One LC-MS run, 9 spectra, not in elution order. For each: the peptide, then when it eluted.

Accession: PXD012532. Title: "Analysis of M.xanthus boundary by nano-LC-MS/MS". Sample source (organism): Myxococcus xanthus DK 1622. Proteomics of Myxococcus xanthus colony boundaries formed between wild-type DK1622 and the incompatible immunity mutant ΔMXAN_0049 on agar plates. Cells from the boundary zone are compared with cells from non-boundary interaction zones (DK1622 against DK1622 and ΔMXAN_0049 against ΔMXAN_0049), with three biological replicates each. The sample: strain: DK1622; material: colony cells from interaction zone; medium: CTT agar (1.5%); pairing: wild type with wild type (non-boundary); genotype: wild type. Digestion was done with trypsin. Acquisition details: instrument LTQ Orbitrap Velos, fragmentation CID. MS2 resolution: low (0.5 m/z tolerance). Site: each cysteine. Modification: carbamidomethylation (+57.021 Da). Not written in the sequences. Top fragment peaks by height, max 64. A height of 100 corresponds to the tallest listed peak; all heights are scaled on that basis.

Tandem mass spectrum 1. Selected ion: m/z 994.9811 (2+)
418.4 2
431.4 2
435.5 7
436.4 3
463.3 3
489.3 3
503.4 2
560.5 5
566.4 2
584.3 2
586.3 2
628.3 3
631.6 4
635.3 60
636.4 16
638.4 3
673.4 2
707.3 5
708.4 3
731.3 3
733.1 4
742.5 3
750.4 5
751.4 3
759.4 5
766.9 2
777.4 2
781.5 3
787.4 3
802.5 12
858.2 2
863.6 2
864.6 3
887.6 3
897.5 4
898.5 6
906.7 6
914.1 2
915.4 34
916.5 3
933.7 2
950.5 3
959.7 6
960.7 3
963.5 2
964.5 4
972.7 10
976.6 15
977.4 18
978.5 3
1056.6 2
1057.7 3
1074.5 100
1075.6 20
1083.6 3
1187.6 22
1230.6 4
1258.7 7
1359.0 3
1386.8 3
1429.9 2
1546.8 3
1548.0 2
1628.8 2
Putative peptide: IEAECQALPAFQAAQADR
Estimated probability: 99%
Other contenders: none
Peak identities:
| m/z | ion |
|---|---|
| 1074.5 | y10 |
| 915.4 | b8 |
| 1187.6 | y11 |
| 1075.6 | y10 isotope |
| 977.4 | y9 |
| 802.5 | b7 |
| 1258.7 | y12 |
| 898.5 | b8-NH3 |
| 906.7 | y8 |
| 759.4 | y7 |
| 1230.6 | b11 |
| 897.5 | b8-H2O |
| 1386.8 | y13 |
| 978.5 | y9 isotope |
| 489.3 | y4 |
| 1083.6 | b10 |
| 916.5 | b8 isotope |
| 1546.8 | y14 |
| 731.3 | b6 |
| 1628.8 | b15 |
| 1056.6 | y10-H2O |
| 1429.9 | b13 |
| 1548.0 | y14 isotope |
Elution time: 69.1 minutes

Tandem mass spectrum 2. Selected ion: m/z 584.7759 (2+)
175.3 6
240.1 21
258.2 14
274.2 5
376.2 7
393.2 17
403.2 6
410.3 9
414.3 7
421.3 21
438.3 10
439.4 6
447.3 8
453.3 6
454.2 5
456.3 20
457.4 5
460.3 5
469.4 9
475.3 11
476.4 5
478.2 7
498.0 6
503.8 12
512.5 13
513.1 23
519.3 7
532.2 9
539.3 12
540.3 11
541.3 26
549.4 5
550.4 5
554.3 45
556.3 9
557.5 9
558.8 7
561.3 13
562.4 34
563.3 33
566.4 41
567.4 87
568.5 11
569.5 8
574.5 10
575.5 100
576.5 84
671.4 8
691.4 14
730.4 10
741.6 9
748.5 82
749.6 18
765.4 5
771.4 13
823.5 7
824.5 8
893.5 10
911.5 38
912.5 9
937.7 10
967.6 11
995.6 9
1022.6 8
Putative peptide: GSLYGTDEQAK
Estimated probability: 99%
Other contenders: none
Peak identities:
| m/z | ion |
|---|---|
| 575.5 | p-H2O++ |
| 748.5 | y7 |
| 911.5 | y8 |
| 513.1 | y9++ |
| 421.3 | b4 |
| 456.3 | y8++ |
| 749.6 | y7 isotope |
| 393.2 | a4 |
| 691.4 | y6 |
| 258.2 | b3 |
| 561.3 | b6-H2O |
| 475.3 | y4 |
| 730.4 | y7-H2O |
| 893.5 | y8-H2O |
| 556.3 | y10++ |
| 912.5 | y8 isotope |
| 1022.6 | b10 |
| 823.5 | b8 |
| 478.2 | b5 |
| 403.2 | b4-H2O |
| 460.3 | b5-H2O |
Elution time: 40.3 minutes

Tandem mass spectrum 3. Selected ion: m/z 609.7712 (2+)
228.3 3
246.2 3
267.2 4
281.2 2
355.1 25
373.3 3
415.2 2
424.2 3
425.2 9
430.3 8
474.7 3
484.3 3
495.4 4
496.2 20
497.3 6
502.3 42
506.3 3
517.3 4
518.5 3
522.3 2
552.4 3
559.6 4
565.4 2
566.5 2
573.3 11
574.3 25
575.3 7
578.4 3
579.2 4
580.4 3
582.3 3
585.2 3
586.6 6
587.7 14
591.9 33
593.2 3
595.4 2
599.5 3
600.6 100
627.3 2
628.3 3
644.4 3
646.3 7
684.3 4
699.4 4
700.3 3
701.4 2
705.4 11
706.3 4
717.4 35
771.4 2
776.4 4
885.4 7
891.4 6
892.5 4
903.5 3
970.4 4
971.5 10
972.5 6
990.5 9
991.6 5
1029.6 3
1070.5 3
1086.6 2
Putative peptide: IAMSDQAPAGSGN
Estimated probability: 99%
Other contenders: none
Peak identities:
| m/z | ion |
|---|---|
| 600.6 | p-H2O++ |
| 502.3 | y6 |
| 717.4 | b7 |
| 573.3 | y7 |
| 646.3 | b6 |
| 699.4 | b7-H2O |
| 684.3 | y8-NH3 |
| 628.3 | b6-H2O |
| 1029.6 | b11 |
| 903.5 | y10 |
| 484.3 | y6-H2O |
| 1086.6 | b12 |
Elution time: 43.7 minutes

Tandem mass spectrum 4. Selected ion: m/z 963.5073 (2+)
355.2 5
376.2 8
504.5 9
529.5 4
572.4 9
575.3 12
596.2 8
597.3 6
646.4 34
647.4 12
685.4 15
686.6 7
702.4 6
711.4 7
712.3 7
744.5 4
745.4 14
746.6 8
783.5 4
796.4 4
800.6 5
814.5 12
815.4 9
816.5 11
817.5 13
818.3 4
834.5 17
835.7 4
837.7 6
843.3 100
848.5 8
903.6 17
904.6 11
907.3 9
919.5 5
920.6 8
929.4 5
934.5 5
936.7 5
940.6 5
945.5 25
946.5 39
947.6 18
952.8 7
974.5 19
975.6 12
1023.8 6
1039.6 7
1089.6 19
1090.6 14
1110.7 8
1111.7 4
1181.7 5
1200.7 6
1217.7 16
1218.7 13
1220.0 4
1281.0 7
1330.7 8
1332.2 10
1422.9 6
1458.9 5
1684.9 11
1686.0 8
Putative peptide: IKPEQLQDASAVAAQSNR
Estimated probability: 99%
Other contenders: none
Peak identities:
| m/z | ion |
|---|---|
| 843.3 | y16++ |
| 646.4 | y6 |
| 974.5 | y10 |
| 1089.6 | y11 |
| 903.6 | y9 |
| 1217.7 | y12 |
| 745.4 | y7 |
| 1090.6 | y11 isotope |
| 1218.7 | y12 isotope |
| 647.4 | y6 isotope |
| 575.3 | y5 |
| 975.6 | y10 isotope |
| 816.5 | y8 |
| 1684.9 | y16 |
| 904.6 | y9 isotope |
| 504.5 | y4 |
| 907.3 | y17++ |
| 376.2 | y3 |
| 1330.7 | y13 |
| 1110.7 | b10 |
| 1686.0 | y16 isotope |
| 746.6 | y7 isotope |
| 952.8 | b8 |
| 837.7 | b7 |
| 1023.8 | b9 |
| 1200.7 | y12-NH3 |
| 1422.9 | b14 |
| 1458.9 | y14 |
| 934.5 | b8-H2O |
| 1181.7 | b11 |
| 1111.7 | b10 isotope |
Elution time: 52.8 minutes

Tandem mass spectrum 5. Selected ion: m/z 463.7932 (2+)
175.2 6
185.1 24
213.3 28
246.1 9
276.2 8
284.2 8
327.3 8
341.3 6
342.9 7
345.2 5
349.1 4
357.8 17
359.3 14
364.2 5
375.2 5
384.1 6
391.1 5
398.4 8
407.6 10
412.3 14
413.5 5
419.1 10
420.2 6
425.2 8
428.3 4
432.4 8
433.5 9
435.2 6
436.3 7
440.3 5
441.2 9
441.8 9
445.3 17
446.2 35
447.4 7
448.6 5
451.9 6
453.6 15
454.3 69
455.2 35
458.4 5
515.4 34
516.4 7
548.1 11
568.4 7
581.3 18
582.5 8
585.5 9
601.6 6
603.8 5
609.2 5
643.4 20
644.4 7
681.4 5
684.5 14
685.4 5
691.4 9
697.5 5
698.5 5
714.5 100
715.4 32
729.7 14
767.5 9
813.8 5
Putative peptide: LVAQGVIAR
Estimated probability: 99%
Other contenders: none
Peak identities:
| m/z | ion |
|---|---|
| 714.5 | y7 |
| 515.4 | y5 |
| 715.4 | y7 isotope |
| 213.3 | b2 |
| 185.1 | a2 |
| 643.4 | y6 |
| 357.8 | y7++ |
| 359.3 | y3 |
| 412.3 | b4 |
| 407.6 | y8++ |
| 246.1 | y2 |
| 284.2 | b3 |
| 644.4 | y6 isotope |
| 516.4 | y5 isotope |
| 568.4 | b6 |
| 341.3 | y3-H2O |
| 175.2 | y1 |
| 697.5 | y7-NH3 |
| 681.4 | b7 |
| 440.3 | y4-H2O |
| 413.5 | b4 isotope |
| 458.4 | y4 |
Elution time: 47.3 minutes

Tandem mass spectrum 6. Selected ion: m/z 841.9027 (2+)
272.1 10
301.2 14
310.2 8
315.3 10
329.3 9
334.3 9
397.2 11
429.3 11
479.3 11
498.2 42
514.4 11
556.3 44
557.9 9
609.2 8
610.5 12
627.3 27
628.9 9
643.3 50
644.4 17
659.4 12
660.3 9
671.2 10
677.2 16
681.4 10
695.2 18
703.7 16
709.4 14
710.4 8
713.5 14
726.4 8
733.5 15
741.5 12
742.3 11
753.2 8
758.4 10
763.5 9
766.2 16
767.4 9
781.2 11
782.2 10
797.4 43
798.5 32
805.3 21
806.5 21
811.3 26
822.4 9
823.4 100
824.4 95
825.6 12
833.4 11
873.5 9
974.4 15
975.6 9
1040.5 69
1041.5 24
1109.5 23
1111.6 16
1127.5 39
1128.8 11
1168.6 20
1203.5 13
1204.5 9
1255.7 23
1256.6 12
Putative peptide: SIQVSGHTDDSPPSQK
Estimated probability: 99%
Other contenders: none
Peak identities:
| m/z | ion |
|---|---|
| 1040.5 | b10 |
| 643.3 | y6 |
| 556.3 | y5 |
| 498.2 | b5-NH3 |
| 1127.5 | b11 |
| 1041.5 | b10 isotope |
| 1109.5 | b11-H2O |
| 1255.7 | y12 |
| 1168.6 | y11 |
| 644.4 | y6 isotope |
| 1111.6 | y10 |
| 974.4 | y9 |
| 301.2 | a3 |
| 709.4 | b7 |
| 1256.6 | y12 isotope |
| 758.4 | y7 |
| 681.4 | a7 |
| 975.6 | y9 isotope |
| 329.3 | b3 |
| 873.5 | y8 |
| 710.4 | b7 isotope |
Elution time: 38.3 minutes

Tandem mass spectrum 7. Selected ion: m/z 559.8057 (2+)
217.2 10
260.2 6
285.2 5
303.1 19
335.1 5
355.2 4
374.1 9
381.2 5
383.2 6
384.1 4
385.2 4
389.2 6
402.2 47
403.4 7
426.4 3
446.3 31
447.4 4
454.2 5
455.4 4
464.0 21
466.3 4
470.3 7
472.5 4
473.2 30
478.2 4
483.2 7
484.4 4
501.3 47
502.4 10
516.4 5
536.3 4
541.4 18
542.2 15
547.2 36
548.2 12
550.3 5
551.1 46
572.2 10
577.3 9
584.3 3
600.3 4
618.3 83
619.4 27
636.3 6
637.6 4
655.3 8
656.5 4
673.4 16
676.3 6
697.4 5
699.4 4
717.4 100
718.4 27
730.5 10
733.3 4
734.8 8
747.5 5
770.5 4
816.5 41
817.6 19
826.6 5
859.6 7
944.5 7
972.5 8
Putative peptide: SSQVVATGELK
Estimated probability: 99%
Other contenders: none
Peak identities:
| m/z | ion |
|---|---|
| 717.4 | y7 |
| 618.3 | y6 |
| 402.2 | b4 |
| 501.3 | b5 |
| 551.1 | p-H2O++ |
| 816.5 | y8 |
| 547.2 | y5 |
| 446.3 | y4 |
| 718.4 | y7 isotope |
| 619.4 | y6 isotope |
| 817.6 | y8 isotope |
| 303.1 | b3 |
| 673.4 | b7 |
| 548.2 | y5 isotope |
| 572.2 | b6 |
| 502.4 | b5 isotope |
| 730.5 | b8 |
| 374.1 | a4 |
| 655.3 | b7-H2O |
| 972.5 | b10 |
| 483.2 | b5-H2O |
| 260.2 | y2 |
| 389.2 | y3 |
| 516.4 | y10++ |
| 285.2 | b3-H2O |
| 385.2 | b4-NH3 |
| 447.4 | y4 isotope |
| 600.3 | y6-H2O |
| 699.4 | y7-H2O |
Elution time: 43.9 minutes

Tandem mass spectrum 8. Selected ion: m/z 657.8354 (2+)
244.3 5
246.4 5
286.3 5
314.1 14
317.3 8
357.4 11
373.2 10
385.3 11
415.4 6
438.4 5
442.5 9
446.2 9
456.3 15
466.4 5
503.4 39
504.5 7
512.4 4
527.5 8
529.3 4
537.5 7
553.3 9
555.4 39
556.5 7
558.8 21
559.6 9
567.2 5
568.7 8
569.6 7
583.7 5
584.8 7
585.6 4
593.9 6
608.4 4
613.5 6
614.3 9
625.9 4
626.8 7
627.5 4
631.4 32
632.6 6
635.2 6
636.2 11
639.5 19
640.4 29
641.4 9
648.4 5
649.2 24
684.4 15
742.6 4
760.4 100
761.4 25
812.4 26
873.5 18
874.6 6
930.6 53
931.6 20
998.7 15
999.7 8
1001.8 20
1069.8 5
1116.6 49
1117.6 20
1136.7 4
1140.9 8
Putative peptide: VVDAGIEQGEAAR
Estimated probability: 99%
Other contenders: none
Peak identities:
| m/z | ion |
|---|---|
| 760.4 | y7 |
| 930.6 | y9 |
| 1116.6 | y11 |
| 503.4 | y5 |
| 555.4 | b6 |
| 631.4 | y6 |
| 812.4 | b8 |
| 761.4 | y7 isotope |
| 649.2 | p-H2O++ |
| 558.8 | y11++ |
| 931.6 | y9 isotope |
| 1001.8 | y10 |
| 1117.6 | y11 isotope |
| 873.5 | y8 |
| 684.4 | b7 |
| 998.7 | b10 |
| 314.1 | b3 |
| 385.3 | b4 |
| 357.4 | a4 |
| 442.5 | b5 |
| 446.2 | y4 |
| 614.3 | y6-NH3 |
| 999.7 | b10 isotope |
| 317.3 | y3 |
| 527.5 | a6 |
| 504.5 | y5 isotope |
| 556.5 | b6 isotope |
| 537.5 | b6-H2O |
| 613.5 | y6-H2O |
| 874.6 | y8 isotope |
| 1069.8 | b11 |
| 246.4 | y2 |
| 286.3 | a3 |
| 608.4 | y12++ |
Elution time: 43.5 minutes

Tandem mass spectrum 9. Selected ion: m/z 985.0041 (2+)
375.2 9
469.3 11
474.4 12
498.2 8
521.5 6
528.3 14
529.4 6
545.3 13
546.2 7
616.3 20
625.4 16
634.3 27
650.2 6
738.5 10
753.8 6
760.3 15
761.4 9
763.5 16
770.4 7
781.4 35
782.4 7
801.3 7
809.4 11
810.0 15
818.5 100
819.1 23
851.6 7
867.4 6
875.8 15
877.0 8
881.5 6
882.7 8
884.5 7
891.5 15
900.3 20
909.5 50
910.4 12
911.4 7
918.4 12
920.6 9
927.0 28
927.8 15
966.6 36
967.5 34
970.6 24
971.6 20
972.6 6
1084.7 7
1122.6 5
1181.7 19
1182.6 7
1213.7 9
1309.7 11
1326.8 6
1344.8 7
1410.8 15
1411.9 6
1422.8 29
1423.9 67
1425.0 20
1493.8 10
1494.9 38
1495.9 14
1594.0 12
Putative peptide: LGYPQTQSQDIISYLDK
Estimated probability: 99%
Other contenders: none
Peak identities:
| m/z | ion |
|---|---|
| 818.5 | y14++ |
| 966.6 | y8 |
| 900.3 | y15++ |
| 1181.7 | y10 |
| 625.4 | y5 |
| 1410.8 | y12 |
| 1309.7 | y11 |
| 738.5 | y6 |
| 375.2 | y3 |
| 1213.7 | b11-H2O |
| 851.6 | y7 |
| 1344.8 | b12 |
| 1182.6 | y10 isotope |
| 1326.8 | b12-H2O |
| 1411.9 | y12 isotope |
| 521.5 | y4-NH3 |
Elution time: 85.8 minutes